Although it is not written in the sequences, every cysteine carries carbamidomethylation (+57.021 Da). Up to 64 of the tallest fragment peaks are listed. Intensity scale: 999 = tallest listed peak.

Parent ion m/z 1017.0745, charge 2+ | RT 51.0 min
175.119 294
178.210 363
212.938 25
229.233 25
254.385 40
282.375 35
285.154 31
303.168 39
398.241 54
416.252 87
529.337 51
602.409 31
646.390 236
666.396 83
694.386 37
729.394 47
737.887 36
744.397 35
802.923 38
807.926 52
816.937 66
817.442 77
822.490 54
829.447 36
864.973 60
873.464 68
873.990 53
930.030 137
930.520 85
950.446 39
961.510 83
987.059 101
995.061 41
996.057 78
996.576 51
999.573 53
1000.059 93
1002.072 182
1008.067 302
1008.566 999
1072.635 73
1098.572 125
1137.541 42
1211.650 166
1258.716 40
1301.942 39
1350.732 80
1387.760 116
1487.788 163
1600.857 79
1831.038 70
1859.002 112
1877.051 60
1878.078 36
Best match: SSKIIHRIHWESASLLR (confidence 99%)
Elemental formula: C91H149N29O24 | Calculated monoisotopic mass: 2032.1330 Da | Error: +0.7 ppm | Bond coverage: 13 of 16 | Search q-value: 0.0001 | Measured neutral mass: 2032.134 Da
Fragment matches:
175.119 y1
646.390 y6
961.510 y8
1098.572 y9
1211.650 y10
303.168 b3
416.252 b4
529.337 b5
666.396 b6
822.490 b7
1072.635 b9
1258.716 b10
1387.760 b11
694.386 b11 2+
737.887 b12 2+
816.937 b14 2+
873.464 b15 2+
1859.002 b16
930.030 b16 2+
1350.732 y11-NH3
1487.788 y12-NH3
744.397 y12-NH3 2+
1600.857 y13-NH3
285.154 b3-H2O
398.241 b4-H2O
729.394 b12-NH3 2+
807.926 b14-H2O 2+
864.973 b15-NH3 2+
1831.038 a16
1008.067 precursor-H2O 2+
1008.566 precursor-NH3 2+
817.442 b14 2+ iso1

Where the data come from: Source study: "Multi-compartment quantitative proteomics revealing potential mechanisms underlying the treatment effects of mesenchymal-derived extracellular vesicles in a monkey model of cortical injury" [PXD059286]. Source species: Macaca mulatta. Experimental condition: material: depleted plasma; health: cortical injury of primary motor cortex; time: 14 days after injury (before second infusion). Digestion: trypsin. These are HCD spectra acquired on Orbitrap Fusion Lumos.